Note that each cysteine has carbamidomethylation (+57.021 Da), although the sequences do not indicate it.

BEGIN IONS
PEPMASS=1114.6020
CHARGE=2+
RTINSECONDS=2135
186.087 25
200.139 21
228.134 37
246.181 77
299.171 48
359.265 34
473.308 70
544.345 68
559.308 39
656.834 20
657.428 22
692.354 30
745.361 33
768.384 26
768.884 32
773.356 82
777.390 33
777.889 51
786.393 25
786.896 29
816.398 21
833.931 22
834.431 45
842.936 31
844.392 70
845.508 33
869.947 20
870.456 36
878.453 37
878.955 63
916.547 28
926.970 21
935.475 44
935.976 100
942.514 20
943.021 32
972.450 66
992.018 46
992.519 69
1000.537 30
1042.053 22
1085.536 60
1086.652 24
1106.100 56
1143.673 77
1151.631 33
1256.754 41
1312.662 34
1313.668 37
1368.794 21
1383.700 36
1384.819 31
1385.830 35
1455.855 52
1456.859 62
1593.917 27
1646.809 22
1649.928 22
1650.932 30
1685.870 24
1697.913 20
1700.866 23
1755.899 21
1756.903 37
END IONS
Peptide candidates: {"TKDSFGHAQLGGLASTLANIVK": "very high, 99%"}
PTMs: none; Calculated monoisotopic mass: 2227.1961 Da; Precursor error: -3.0 ppm; Matched intensity: 81%; Backbone bonds with an ion: 14 of 21; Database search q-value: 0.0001; Organism: Acetivibrio thermocellus; Measured neutral mass: 2227.189 Da; Stretches of unproven order: T1-D3, S4-F5, G6-H7, G12-L13, S15-T16, V21-K22
Peaks accounted for: 246.18 [y_2 +VK], 359.27 [y_3 +I], 473.31 [y_4 +N], 544.35 [y_5 +A], 657.43 [y_6 +L], 845.51 [y_8 +ST], 916.55 [y_9 +A], 1086.65 [y_11 +GL], 1143.67 [y_12 +G], 1256.75 [y_13 +L], 1384.82 [y_14 +Q], 1455.86 [y_15 +A], 1649.93 [y_17 +GH], 942.51 [y_19++ +SF], 773.36 [b_7], 844.39 [b_8 +A], 972.45 [b_9 +Q], 1085.54 [b_10 +L], 1312.66 [b_13 +GGL], 656.83 [b_13++], 1383.70 [b_14 +A], 692.35 [b_14++], 786.39 [b_16++ +ST], 842.94 [b_17++ +L], 1755.90 [b_18 +A], 878.45 [b_18++], 935.48 [b_19++ +N], 992.02 [b_20++ +I], 777.39 [b_16-H2O++], 833.93 [b_17-H2O++], 869.95 [b_18-NH3++], 926.97 [b_19-NH3++], 745.36 [a_7], 816.40 [a_8], 1106.10 [precursor-NH3++], 186.09 [internal AN], 200.14 [internal NI-CO], 228.13 [internal NI], 299.17 [internal QLG], 777.89 [b_16-H2O++ 13C], 786.90 [b_16++ 13C], 870.46 [b_18-NH3++ 13C], 878.96 [b_18++ 13C], 943.02 [y_19++ 13C], 992.52 [b_20++ 13C], 1313.67 [b_13 13C], 1385.83 [y_14 13C], 1456.86 [y_15 13C], 1650.93 [y_17 13C], 1756.90 [b_18 13C]

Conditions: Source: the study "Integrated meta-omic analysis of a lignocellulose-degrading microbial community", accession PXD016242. The sample: organism: SEM1b microbial consortium (Ruminiclostridium thermocellum, Coprothermobacter proteolyticus, Methanothermobacter thermautotrophicus and others); material: cells from culture; medium: spruce cellulose medium; time: 13 h. Cleavage enzyme: trypsin. The mass spectrometer used was Q Exactive, with HCD as the fragmentation method.